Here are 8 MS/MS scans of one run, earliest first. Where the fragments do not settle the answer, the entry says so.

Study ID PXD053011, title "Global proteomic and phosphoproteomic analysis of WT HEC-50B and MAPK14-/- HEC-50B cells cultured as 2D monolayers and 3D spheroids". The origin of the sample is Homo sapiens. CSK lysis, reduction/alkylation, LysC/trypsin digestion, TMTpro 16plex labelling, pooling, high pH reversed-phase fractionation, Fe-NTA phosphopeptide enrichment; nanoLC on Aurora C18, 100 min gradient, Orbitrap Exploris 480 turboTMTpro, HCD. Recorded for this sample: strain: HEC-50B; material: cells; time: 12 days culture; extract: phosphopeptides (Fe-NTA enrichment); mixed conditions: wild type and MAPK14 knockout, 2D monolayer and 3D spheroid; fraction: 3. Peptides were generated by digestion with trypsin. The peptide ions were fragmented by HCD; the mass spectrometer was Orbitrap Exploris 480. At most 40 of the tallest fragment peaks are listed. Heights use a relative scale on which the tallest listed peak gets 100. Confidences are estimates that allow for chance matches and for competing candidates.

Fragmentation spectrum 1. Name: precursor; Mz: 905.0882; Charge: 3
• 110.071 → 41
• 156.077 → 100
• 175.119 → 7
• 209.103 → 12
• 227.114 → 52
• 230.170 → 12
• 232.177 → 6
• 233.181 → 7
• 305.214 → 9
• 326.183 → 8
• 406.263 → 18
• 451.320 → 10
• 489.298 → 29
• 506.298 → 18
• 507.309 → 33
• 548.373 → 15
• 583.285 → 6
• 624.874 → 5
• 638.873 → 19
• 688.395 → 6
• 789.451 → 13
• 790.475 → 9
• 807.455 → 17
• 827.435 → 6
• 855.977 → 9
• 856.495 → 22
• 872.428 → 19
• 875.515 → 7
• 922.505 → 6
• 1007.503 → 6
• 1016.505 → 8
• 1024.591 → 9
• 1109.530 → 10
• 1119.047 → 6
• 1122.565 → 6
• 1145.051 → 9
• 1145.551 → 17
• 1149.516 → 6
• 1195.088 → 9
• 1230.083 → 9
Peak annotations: H immonium at 110.07, y1+ at 156.08, y2-H2O+ at 209.10, y2+ at 227.11, intact tag at 305.21, y3+ at 326.18, b1+ at 406.26, b2-H2O+ at 489.30, b7++ at 506.30, b2+ at 507.31, y6+ at 583.29, b10++ at 638.87, b17-H3PO4++ at 1016.51, b19-H3PO4++ at 1109.53, b20-H3PO4++ at 1145.05, b20-H3PO4++ isotope at 1145.55, b19-H2O++ at 1149.52
Call: [TMTpro]-TTPPPGRPPAPSS[Phospho]EEEDGEAVAH selected as M+1 (confidence 45%) or [TMTpro]-TTPPPGRPPAPS[Phospho]SEEEDGEAVAH selected as M+1 (confidence 40%)
Protein match: Protein LRATD2 (LRATD2, Q96KN1)

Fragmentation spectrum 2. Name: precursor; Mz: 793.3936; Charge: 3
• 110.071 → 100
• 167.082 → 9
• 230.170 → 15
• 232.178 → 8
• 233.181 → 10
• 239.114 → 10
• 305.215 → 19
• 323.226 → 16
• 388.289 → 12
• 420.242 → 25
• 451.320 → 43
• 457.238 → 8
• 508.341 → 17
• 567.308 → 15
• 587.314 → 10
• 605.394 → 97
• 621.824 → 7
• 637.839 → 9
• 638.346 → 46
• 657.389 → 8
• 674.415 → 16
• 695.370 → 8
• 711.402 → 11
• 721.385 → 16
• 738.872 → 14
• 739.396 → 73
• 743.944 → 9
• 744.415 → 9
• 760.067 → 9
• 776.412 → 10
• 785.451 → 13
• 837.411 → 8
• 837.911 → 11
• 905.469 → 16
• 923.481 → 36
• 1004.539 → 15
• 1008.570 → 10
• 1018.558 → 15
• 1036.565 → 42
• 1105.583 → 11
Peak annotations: H immonium at 110.07, internal-HT at 239.11, intact tag at 305.22, b1+ at 420.24, y1+ at 451.32, y2+ at 508.34, b2+ at 567.31, b8++ at 587.31, y3+ at 605.39, y9-H3PO4++ at 621.82, b9++ at 637.84, b3+ at 638.35, y4-H3PO4+ at 674.42, a4+ at 711.40, b4-H2O+ at 721.39, b11++ at 738.87, b4+ at 739.40, prec-H3PO4+++ at 760.07, b13-H3PO4++ at 837.41, b13-H3PO4++ isotope at 837.91, b6-H2O+ at 905.47, b6+ at 923.48, y7-H3PO4+ at 1004.54, a7+ at 1008.57, b7-H2O+ at 1018.56, b7+ at 1036.57, y8-H3PO4+ at 1105.58
Call: [TMTpro]-DFATPSLHTSDQS[Phospho]PGK[TMTpro] selected as M+2 (confidence 90%)
Mods: a TMTpro tag on the N-terminus, phosphorylation on S13 and a TMTpro tag on K16
Calculated mass: 2375.1656 Da
Protein match: E3 ubiquitin-protein ligase RNF213 (RNF213, Q63HN8)

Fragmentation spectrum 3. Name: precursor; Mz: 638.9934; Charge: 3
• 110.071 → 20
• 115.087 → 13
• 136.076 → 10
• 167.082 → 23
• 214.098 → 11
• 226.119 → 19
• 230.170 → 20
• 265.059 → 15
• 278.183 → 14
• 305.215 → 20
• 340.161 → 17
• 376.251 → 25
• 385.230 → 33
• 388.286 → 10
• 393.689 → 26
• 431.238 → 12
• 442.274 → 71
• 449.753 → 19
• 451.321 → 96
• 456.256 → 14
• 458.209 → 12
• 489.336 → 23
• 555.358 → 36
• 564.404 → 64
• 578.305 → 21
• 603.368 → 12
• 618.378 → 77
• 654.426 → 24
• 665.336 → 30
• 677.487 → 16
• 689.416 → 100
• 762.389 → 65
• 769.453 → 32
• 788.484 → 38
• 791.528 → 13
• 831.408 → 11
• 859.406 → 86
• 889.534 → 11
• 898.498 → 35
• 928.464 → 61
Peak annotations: intact tag at 305.22, b1+ at 376.25, y3+ at 431.24, b2+ at 489.34, y4+ at 578.31, b3+ at 618.38, y5+ at 665.34, b4+ at 689.42, y6+ at 762.39, b5+ at 788.48, y7-H3PO4+ at 831.41, b6+ at 889.53, y8-H3PO4+ at 928.46
Call: [TMTpro]-ALEAVTPS[Phospho]PSFQQR (confidence 99%)
Mods: a TMTpro tag on the N-terminus and phosphorylation on S8
Calculated mass: 1913.9573 Da
Protein match: DCC-interacting protein 13-alpha (APPL1, Q9UKG1)

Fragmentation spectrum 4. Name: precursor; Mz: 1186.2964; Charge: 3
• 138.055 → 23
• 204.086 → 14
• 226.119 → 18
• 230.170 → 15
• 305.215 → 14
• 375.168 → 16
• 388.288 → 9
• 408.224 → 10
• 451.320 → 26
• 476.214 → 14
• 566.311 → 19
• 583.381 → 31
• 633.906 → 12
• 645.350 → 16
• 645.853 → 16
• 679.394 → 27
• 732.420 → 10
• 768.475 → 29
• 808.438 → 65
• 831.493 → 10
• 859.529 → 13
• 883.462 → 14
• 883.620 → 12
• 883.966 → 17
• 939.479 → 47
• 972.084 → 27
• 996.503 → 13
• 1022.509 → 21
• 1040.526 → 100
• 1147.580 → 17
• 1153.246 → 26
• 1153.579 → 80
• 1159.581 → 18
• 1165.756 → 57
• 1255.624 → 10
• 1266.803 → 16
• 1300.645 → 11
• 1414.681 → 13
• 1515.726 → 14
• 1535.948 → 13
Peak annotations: internal-PQ at 226.12, intact tag at 305.22, internal-PYN at 375.17, y1+ at 451.32, internal-TPYN at 476.21, b3+ at 566.31, y5++ at 583.38, y6++ at 633.91, b4+ at 679.39, y9++ at 768.48, b5+ at 808.44, y11-H3PO4++ at 859.53, y2+ at 883.62, b6+ at 939.48, y13-H3PO4++ at 972.08, b7-H2O+ at 1022.51, b7+ at 1040.53, y5+ at 1165.76, y6+ at 1266.80, b9+ at 1300.65, b10+ at 1414.68, b11+ at 1515.73, y9+ at 1535.95
Call: [TMTpro]-SSSLEMTPYNTPQLS[Phospho]PATTPANK[TMTpro]K[TMTpro] selected as M+1 (confidence 99%)
Mods: a TMTpro tag on the N-terminus, phosphorylation on S15, a TMTpro tag on K23 and a TMTpro tag on K24
Calculated mass: 3554.8513 Da
Protein match: GTPase-activating protein and VPS9 domain-containing protein 1 (GAPVD1, Q14C86)

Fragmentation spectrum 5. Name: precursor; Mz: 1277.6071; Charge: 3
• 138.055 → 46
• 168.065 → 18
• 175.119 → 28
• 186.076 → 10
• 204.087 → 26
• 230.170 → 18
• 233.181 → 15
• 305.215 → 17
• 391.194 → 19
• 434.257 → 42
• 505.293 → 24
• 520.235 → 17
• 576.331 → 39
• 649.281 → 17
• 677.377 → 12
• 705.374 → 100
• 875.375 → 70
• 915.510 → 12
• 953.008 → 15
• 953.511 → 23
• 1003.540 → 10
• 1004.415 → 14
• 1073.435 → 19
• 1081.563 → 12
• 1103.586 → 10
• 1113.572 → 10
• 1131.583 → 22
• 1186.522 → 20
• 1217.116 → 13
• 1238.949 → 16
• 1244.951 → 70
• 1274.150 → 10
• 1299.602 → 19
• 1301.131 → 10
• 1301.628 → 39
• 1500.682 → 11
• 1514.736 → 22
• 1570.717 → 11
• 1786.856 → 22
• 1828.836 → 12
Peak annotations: y1+ at 175.12, intact tag at 305.22, y3+ at 391.19, b1+ at 434.26, b2+ at 505.29, y4+ at 520.24, b3+ at 576.33, y5+ at 649.28, a4+ at 677.38, b4+ at 705.37, y7+ at 875.38, b6+ at 915.51, b12++ at 953.01, b12++ isotope at 953.51, y8+ at 1004.42, y9-H3PO4+ at 1073.44, b14++ at 1081.56, a8+ at 1103.59, b8-H2O+ at 1113.57, b8+ at 1131.58, y10-H3PO4+ at 1186.52, b17++ at 1217.12, y11-H3PO4+ at 1299.60, y20-H3PO4++ at 1301.13, y20-H3PO4++ isotope at 1301.63, y14-H3PO4+ at 1570.72
Call: [TMTpro]-EAAEPLSEPK[TMTpro]EDQEAAELLS[Phospho]EPEEESER selected as M+1 (confidence 99%)
Mods: a TMTpro tag on the N-terminus, a TMTpro tag on K10 and phosphorylation on S20
Calculated mass: 3828.7963 Da
Protein match: E3 ubiquitin-protein ligase RNF213 (RNF213, Q63HN8)

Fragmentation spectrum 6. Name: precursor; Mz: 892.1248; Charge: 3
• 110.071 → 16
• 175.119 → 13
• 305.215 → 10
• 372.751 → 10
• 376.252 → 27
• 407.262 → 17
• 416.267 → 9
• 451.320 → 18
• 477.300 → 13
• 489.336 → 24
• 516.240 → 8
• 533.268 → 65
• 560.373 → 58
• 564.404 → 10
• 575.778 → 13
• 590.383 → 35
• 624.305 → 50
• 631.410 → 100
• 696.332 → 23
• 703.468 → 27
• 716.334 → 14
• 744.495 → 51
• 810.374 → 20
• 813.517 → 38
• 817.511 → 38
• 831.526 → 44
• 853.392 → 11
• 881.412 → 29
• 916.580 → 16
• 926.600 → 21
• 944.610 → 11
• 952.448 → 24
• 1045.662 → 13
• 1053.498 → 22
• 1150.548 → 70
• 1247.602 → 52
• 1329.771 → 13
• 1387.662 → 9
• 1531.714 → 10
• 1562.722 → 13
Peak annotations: y1+ at 175.12, intact tag at 305.22, b1+ at 376.25, b2+ at 489.34, y5-NH3+ at 516.24, y5+ at 533.27, b3+ at 560.37, y11++ at 575.78, y12++ at 624.31, b4+ at 631.41, y6+ at 696.33, b5+ at 744.50, y7+ at 810.37, b6-H2O+ at 813.52, b6+ at 831.53, y8+ at 881.41, b7-H2O+ at 926.60, b7+ at 944.61, y9+ at 952.45, b8+ at 1045.66, y10+ at 1053.50, y11+ at 1150.55, y12+ at 1247.60, b12-H3PO4+ at 1329.77, y14-H3PO4+ at 1387.66, y16-H3PO4+ at 1531.71
Call: [TMTpro]-ALAALSLTGSGT[Phospho]PPTAANYPSSSR (confidence 45%) or [TMTpro]-ALAALSLTGS[Phospho]GTPPTAANYPSSSR (confidence 45%)
Protein match: Serine/arginine repetitive matrix protein 2 (SRRM2, Q9UQ35)

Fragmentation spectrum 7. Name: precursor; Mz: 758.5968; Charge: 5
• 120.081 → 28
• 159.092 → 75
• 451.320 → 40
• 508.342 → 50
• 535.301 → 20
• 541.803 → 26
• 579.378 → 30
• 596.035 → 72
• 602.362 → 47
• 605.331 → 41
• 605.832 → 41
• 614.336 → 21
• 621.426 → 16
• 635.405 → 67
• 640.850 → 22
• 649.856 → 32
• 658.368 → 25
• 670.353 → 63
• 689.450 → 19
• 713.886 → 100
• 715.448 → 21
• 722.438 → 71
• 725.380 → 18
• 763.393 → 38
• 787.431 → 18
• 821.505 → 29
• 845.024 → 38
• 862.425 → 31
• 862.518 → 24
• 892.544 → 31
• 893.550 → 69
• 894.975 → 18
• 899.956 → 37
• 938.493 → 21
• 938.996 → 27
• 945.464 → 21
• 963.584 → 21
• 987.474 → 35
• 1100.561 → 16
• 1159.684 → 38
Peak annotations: F immonium at 120.08, W immonium at 159.09, y1+ at 451.32, y2+ at 508.34, b7++ at 535.30, b9-H2O++ at 605.33, b9-H2O++ isotope at 605.83, b9++ at 614.34, y3+ at 621.43, b10-H2O++ at 640.85, b10++ at 649.86, b4+ at 689.45, b11++ at 713.89, y10++ at 787.43, y12++ at 894.98, b14++ at 899.96, y13++ at 938.49, y13++ isotope at 939.00
Call: [TMTpro]-AVTLHDQGTAQWADLSSQFYLREEDIGK[TMTpro] selected as M+2 (confidence 85%) or something unlisted (confidence 15%)
Mods: a TMTpro tag on the N-terminus and a TMTpro tag on K28
Calculated mass: 3785.9510 Da
Protein match: Ubiquitin-like modifier-activating enzyme 1 (UBA1, P22314)

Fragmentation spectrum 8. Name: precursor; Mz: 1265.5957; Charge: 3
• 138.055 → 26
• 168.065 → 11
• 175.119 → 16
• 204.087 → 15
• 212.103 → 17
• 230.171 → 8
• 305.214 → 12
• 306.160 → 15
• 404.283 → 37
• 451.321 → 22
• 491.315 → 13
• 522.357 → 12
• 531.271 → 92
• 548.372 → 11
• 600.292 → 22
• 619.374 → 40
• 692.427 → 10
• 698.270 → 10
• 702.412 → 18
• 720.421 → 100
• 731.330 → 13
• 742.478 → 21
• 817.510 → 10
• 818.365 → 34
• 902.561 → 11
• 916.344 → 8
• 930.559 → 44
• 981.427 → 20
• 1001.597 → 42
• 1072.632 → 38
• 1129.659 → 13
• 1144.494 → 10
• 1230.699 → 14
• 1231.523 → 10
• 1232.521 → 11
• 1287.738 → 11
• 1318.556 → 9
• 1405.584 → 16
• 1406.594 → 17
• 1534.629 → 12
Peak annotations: y1+ at 175.12, internal-PN at 212.10, intact tag at 305.21, y2+ at 306.16, b1+ at 404.28, b2+ at 491.32, y5+ at 531.27, y6-H3PO4+ at 600.29, b3+ at 619.37, a4+ at 692.43, y6+ at 698.27, b4-H2O+ at 702.41, b4+ at 720.42, y7-H3PO4+ at 731.33, y8-H3PO4+ at 818.37, a6+ at 902.56, y8+ at 916.34, b6+ at 930.56, y9-H3PO4+ at 981.43, b7+ at 1001.60, b8+ at 1072.63, b9+ at 1129.66, y10-H3PO4+ at 1144.49, b10+ at 1230.70, y11-H3PO4+ at 1231.52, y11-H3PO4+ isotope at 1232.52, y12-H3PO4+ at 1318.56, y13-H3PO4+ at 1405.58, y13-H3PO4+ isotope at 1406.59, y14-H3PO4+ at 1534.63
Call: [TMTpro]-VSQTPIAAGTGPNFSLSDLESSSYYSMS[Phospho]PGAMR selected as M+2 (confidence 95%)
Mods: a TMTpro tag on the N-terminus and phosphorylation on S28
Calculated mass: 3791.7384 Da
Protein match: Nuclear factor 1 A-type (NFIA, Q12857)